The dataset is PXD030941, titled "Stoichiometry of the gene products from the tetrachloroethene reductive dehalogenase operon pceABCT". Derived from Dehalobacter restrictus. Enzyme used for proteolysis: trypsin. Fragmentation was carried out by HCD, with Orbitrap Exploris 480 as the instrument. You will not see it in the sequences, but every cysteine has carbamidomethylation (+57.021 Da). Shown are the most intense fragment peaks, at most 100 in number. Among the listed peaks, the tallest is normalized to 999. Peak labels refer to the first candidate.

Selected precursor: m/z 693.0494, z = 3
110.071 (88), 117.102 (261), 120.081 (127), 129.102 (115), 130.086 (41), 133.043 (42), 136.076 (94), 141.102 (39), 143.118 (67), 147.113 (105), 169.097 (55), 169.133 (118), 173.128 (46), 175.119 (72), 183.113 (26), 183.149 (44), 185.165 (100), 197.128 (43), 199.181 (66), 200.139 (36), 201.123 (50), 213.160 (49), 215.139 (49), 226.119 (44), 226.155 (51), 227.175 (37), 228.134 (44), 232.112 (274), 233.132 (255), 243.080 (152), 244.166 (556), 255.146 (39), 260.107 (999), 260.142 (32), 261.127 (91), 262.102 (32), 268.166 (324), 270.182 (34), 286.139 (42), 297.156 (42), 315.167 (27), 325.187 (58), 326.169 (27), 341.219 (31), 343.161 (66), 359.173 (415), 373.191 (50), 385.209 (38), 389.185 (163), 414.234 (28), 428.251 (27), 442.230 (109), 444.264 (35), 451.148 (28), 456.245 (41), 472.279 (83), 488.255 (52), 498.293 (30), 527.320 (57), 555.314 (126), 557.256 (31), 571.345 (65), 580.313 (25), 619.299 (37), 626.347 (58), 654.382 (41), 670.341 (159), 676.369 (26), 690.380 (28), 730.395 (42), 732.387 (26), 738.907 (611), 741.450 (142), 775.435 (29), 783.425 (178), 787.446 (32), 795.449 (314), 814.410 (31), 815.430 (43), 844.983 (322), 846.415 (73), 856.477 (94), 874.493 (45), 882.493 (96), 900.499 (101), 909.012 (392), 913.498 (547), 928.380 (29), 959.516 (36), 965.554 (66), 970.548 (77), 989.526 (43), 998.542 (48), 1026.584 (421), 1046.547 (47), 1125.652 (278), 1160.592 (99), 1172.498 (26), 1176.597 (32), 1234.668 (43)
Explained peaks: 120.081 is imm. F, 175.119 is y1, 197.128 is b2-64, 233.132 is a2, 255.146 is y2-17, 261.127 is b2, 297.156 is internal NLS-18, 315.167 is internal NLS, 325.187 is b3-64, 389.185 is b3, 488.255 is b4, 580.313 is b10-17^2+, 626.347 is y11^2+, 690.380 is y12^2+, 730.395 is y13-17^2+, 738.907 is y13^2+, 787.446 is y7, 795.449 is y14^2+, 844.983 is y15^2+, 900.499 is y16-17^2+, 909.012 is y16^2+, 965.554 is y17^2+, 998.542 is y9, 1234.668 is y11-17
Proposed peptide: M(+15.99)LQVLPQPRPNLSPFAPR
ID confidence: 99%
Next best: none in contention
Mods: oxidation on M1
Molecular formula: C94H153N27O24S
Calculated monoisotopic mass: 2076.1303 Da
Precursor mass error: -1.9 ppm
Precursor neutral mass: 2076.126 Da
Residues the ladder does not order: P8-R9, P10-N11, L12-P17
Likely also present: ILNSINILDESR, 2+, precursor 693.88. Ions: 227.175 is b2, 341.219 is b3, 428.251 is b4, 732.387 is y6, 959.516 is y8, 1046.547 is y9, 1160.592 is y10